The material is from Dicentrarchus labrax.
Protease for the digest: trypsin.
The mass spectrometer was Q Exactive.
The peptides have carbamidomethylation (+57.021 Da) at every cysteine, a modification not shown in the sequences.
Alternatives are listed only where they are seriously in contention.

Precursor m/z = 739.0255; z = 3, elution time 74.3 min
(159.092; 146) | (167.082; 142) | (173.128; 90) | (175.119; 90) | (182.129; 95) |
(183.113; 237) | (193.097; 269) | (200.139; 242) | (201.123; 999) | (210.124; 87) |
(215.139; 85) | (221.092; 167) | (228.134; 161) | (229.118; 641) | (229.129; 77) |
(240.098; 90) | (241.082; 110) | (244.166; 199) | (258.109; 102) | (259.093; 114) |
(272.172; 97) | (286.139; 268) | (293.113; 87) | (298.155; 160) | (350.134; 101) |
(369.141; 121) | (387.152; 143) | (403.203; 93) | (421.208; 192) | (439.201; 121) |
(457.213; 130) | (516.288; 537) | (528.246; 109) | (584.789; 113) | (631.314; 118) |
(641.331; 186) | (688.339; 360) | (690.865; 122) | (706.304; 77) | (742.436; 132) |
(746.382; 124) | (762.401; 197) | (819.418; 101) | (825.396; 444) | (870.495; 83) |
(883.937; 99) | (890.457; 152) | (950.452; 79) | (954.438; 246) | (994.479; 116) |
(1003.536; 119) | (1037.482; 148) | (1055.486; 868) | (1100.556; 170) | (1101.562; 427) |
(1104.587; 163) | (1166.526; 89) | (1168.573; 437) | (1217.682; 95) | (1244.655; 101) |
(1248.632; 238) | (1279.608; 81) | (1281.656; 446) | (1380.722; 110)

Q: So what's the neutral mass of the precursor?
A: (m/z − 1.00728) × 3 = 2214.055 Da.

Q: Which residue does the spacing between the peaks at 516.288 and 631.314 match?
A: A residue mass of 115.027, that of aspartate (D), matches the observed gap of 115.026.

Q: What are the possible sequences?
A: VEGYEEQVLITEHGDLGNGR, probability 0.99

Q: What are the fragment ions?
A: 175.119 = y1, 193.097 = internal-GY-28, 200.139 = internal-QV-28, 201.123 = a2, 215.139 = internal-IT, 221.092 = internal-GY, 228.134 = internal-QV, 229.118 = b2, 240.098 = internal-EQ-18, 241.082 = internal-EE-18, 258.109 = internal-EQ, 259.093 = internal-EE, 286.139 = b3, 293.113 = internal-YE, 350.134 = internal-EGY, 369.141 = internal-EEQ-18, 387.152 = internal-EEQ, 403.203 = y4, 516.288 = y5, 528.246 = y10^2, 584.789 = y11^2, 631.314 = y6, 641.331 = y12^2, 688.339 = y7, 690.865 = y13^2, 746.382 = y14-17^2, 819.418 = y15^2, 825.396 = y8, 883.937 = y16^2, 954.438 = y9, 1037.482 = y10-18, 1055.486 = y10, 1168.573 = y11, 1281.656 = y12, 1380.722 = y13

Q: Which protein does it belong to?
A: F-actin-capping protein subunit alpha (A0A8C4HZ21), residues 84 to 103.

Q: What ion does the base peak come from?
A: That's a2 at m/z 201.123, in other words the first 2 residues (VE), charge 1+, minus CO.